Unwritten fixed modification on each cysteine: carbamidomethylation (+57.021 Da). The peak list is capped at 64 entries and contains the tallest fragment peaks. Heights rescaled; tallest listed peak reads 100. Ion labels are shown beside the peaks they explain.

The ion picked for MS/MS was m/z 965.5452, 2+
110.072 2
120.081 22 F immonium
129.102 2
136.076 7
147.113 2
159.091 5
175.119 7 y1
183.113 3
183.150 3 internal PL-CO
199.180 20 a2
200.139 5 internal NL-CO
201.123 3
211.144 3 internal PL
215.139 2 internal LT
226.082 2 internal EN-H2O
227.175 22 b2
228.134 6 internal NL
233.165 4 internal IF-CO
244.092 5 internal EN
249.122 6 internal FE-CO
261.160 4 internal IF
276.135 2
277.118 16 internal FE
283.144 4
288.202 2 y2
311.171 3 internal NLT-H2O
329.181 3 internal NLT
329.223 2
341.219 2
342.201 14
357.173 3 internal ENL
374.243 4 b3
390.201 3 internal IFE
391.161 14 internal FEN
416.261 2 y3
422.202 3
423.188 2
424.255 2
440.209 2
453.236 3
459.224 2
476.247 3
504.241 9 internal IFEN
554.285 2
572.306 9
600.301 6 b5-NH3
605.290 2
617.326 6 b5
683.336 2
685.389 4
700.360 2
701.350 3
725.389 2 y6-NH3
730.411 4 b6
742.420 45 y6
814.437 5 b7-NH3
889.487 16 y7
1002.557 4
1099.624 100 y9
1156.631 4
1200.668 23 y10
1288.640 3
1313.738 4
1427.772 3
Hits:
1. LIFENLTPLFPTQQLR | 99%
Elemental formula: C91H144N22O24; Precursor error: +1.8 ppm; Explained intensity: 78%; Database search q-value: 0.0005

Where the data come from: Proteolysis was carried out with trypsin. Tandem mass spectra were obtained on Q Exactive. Fragment m/z values are singly charged equivalents where a charge could be assigned, and as recorded otherwise.